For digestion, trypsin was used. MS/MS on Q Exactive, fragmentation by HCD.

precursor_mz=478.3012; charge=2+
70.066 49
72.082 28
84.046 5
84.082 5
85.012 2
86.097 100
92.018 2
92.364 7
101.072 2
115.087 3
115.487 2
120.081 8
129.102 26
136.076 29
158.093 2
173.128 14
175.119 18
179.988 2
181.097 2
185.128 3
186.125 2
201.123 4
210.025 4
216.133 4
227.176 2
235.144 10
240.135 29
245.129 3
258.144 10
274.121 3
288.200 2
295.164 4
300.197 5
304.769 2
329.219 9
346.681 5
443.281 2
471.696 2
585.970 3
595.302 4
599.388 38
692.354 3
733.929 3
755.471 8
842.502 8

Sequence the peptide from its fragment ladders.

In neutral form, the 2+ precursor at m/z 478.3012 has a mass of 954.588 Da.

y ladder, starting at 19.018 for water plus a proton, read from the C-terminus:
y1 175.119: +156.101 = R
y2 288.200: +113.081 = L/I
y? 599.388: +311.188 = a stretch of undetermined residues
y? 755.471: +156.083 = tentatively R, or G + V, order unknown
y? 842.502: +87.031 = S
MH+ - last y ion: 113.09 = L/I

Reading the b ions from the N-terminus, with a proton (1.007) as the start:
b2 201.123: +200.116 = tentatively L/I + S, or T + V, order unknown
b3 258.144: +57.021 = G

b 258.144 plus y 599.388 differs from the neutral mass plus two protons by 99.07 = V

These steps get as far as LSGV<311.188>LR, leaving the gaps open. L = Leu or Ile.

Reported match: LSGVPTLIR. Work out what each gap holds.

PTL weighs 311.185, for the gap of 311.188.
The peptide's calculated mass is 954.586 Da.

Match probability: 99%
Annotated peaks: 175.119 y1 | 288.200 y2 | 599.388 y5 | 300.197 y5 2+ | 755.471 y7 | 842.502 y8 | 201.123 b2 | 258.144 b3 | 158.093 y1-NH3 | 240.135 b3-H2O | 173.128 a2 | 227.176 int LI | 70.066 P immonium | 72.082 V immonium | 86.097 L/I immonium